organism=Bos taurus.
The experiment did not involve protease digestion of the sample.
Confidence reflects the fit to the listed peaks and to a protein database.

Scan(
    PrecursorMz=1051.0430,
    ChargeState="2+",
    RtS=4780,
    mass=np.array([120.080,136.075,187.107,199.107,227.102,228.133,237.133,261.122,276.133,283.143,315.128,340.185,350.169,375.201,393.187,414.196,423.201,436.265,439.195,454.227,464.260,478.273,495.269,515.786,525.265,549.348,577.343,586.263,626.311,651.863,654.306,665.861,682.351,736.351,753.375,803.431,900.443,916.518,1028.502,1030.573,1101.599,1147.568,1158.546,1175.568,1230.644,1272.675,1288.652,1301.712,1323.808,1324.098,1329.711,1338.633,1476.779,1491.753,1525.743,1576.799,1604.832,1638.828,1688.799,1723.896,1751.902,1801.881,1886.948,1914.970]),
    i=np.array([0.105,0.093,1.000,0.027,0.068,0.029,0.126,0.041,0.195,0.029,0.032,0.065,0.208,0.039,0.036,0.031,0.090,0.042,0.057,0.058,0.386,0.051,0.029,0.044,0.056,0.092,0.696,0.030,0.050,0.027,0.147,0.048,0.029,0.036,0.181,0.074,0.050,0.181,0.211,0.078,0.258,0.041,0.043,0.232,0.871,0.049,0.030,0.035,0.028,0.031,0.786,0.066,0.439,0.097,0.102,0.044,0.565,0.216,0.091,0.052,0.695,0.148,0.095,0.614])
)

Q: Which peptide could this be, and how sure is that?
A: VHNIIPEINAEVFQFYPA
Estimated probability: 99%

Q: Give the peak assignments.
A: y2 187.107; y3 350.169; b2 237.133; b4 464.260; b5 577.343; b7 803.431; b8 916.518; b9 1030.573; b9(2+) 515.786; b10 1101.599; b11 1230.644; b12 1329.711; b13 1476.779; b14 1604.832; b15 1751.902; b16 1914.970; a4 436.265; a5 549.348; a12 1301.712; internal-PE-CO 199.107; internal-PE 227.102; internal-NI 228.133; internal-YP 261.122; internal-FQ 276.133; internal-NAE 315.128; internal-IPE 340.185; internal-VFQ 375.201; internal-NAEV 414.196; internal-FQF 423.201; internal-QFY 439.195; internal-PEIN 454.227; internal-HNII 478.273; internal-PEINA 525.265; internal-FQFY 586.263; internal-PEINAE 654.306; immonium F 120.080; immonium Y 136.075

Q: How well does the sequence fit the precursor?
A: Using the theoretical m/z of 1051.0413, one obtains an error of +1.6 ppm.

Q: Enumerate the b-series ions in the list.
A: b2, b4, b5, b7, b8, b9, b10, b11, b12, b13, b14, b15 and b16.

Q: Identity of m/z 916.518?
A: m/z 916.518 is assigned as b8, that is, the first 8 residues (VHNIIPEI), charge 1+.